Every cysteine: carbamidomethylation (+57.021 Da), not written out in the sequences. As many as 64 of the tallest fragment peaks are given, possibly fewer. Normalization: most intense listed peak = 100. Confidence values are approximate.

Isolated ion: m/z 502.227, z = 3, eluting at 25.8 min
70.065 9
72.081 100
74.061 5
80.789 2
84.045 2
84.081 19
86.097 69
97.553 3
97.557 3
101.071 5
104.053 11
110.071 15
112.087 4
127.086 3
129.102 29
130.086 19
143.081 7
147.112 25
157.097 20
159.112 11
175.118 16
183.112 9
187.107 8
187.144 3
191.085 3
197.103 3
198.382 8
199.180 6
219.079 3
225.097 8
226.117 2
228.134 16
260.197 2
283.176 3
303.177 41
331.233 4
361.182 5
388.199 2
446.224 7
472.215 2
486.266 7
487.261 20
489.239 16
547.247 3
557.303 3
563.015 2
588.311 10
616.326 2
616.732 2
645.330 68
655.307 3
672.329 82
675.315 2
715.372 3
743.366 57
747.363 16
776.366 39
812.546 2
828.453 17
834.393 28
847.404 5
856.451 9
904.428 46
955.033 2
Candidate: VSMESHSSLEDQR, probability 99%
PTMs: none
Explained intensity: 34%
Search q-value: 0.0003
Source protein: Putative alpha-actinin (G4VBW4)
Residues: 655-667
Organism: Schistosoma mansoni
Assignments: {"y1 +R": 175.12, "y2 +Q": 303.18, "y4 +ED": 547.25, "y6 +SL": 747.36, "y7 +S": 834.39, "b2 +VS": 187.11, "a2": 159.11, "Imm-V": 72.08, "Imm-E-18": 84.05, "Imm-L/I": 86.10, "Imm-Q": 101.07, "Imm-M": 104.05, "Imm-H": 110.07, "Imm-R-17": 112.09}
Further peaks fit a co-eluting peptide: VGAMGVQGER, charge 2, m/z 502.25; its peaks: b2 157.10, b3 228.13, y3 361.18, y4 489.24, y5 588.31, y6 645.33, y7 776.37, y8 847.40, y9 904.43

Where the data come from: The origin of the sample is Schistosoma mansoni. Sample details: material: esophageal fragment of adult worm; time: adult, 45 days after mouse infection. The proteins underwent trypsin digestion. MS instrument: Q Exactive HF.